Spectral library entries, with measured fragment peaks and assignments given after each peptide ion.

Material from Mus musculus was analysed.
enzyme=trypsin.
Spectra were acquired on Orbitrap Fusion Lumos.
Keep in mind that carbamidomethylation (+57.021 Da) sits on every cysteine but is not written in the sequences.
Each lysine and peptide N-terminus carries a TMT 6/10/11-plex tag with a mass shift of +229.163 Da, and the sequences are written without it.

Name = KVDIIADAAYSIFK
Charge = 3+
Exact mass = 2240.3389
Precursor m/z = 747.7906
# mass/charge;Abund;Annotation
120.081;167;Imm-F
136.076;227;Imm-Y
173.129;62;
175.119;58;
179.343;43;
183.113;64;
213.088;48;
226.119;54;
230.171;596;whole tag
248.181;282;
258.108;47;ADA internal
263.140;44;
288.157;48;
311.208;48;
323.172;61;
329.756;49;
343.254;50;
367.235;86;
376.277;568;y1
395.229;95;
400.764;88;
401.266;999;b3^2
433.297;49;
457.808;271;b4^2
464.251;165;
472.298;51;
475.345;196;
482.262;73;
500.353;51;
514.350;220;b5^2
523.345;387;y2
530.351;184;
549.341;47;
549.869;63;b6^2
587.429;70;b1
588.430;79;
607.383;689;b7^2
636.430;156;y3
641.422;46;
642.902;263;b8^2
644.396;52;
645.451;143;
678.422;104;b9^2
678.921;111;b9^2 M+1
685.409;63;
709.225;49;
716.488;95;
723.459;124;y4
765.439;69;
790.555;45;
800.420;64;
801.524;165;b3
811.976;53;
813.541;306;
820.973;50;
886.525;72;y5
900.573;150;
914.607;69;b4
957.562;56;y6
958.566;58;y6 M+1
1027.690;61;b5
1057.634;52;
1212.956;45;
1371.340;47;
//
Estimated confidence: almost certain